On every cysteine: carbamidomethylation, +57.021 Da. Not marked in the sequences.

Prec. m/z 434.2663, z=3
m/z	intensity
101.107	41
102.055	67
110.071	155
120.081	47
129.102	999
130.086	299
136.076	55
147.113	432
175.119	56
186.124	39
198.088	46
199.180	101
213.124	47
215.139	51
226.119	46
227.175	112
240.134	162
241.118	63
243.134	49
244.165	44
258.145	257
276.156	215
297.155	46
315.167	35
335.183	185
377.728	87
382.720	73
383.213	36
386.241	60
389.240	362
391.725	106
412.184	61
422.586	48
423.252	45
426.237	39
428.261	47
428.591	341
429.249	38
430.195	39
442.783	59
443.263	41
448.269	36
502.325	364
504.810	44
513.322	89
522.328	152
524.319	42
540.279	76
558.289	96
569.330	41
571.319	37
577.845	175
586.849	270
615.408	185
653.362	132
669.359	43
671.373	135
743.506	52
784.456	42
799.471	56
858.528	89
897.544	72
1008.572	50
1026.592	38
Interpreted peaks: 101.11 is a1; 129.10 is y1-H2O; 130.09 is y1-NH3; 147.11 is y1; 199.18 is internal LL-CO; 215.14 is internal LT; 226.12 is b2-H2O; 227.18 is internal LL; 335.18 is b6-NH3++; 389.24 is y3; 391.73 is b7-NH3++; 428.26 is prec-H2O+++; 428.59 is prec-NH3+++; 448.27 is b8-NH3++; 502.33 is y4; 569.33 is b10-NH3++; 577.85 is b10++; 586.85 is y10++; 615.41 is y5; 669.36 is b6-NH3; 799.47 is b7; 1008.57 is b9-H2O; 1026.59 is b9
Rank 1: KN[+0.9840]N[+0.9840]LLTLINKK
Probability: 99%
Alternative assignments: none close
Modified residues: deamidation on N2 and deamidation on N3 | Theoretical neutral mass: 1299.7762 Da | Share of listed intensity explained: 59% | Bonds covered: 6 of 10 | Measured neutral mass: 1299.777 Da

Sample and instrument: Organism of origin: Borreliella burgdorferi. Sample details: run type: fraction series; strain: B31-5A4; extract: total proteome, high pH reversed-phase fractionation; fraction: fraction 1.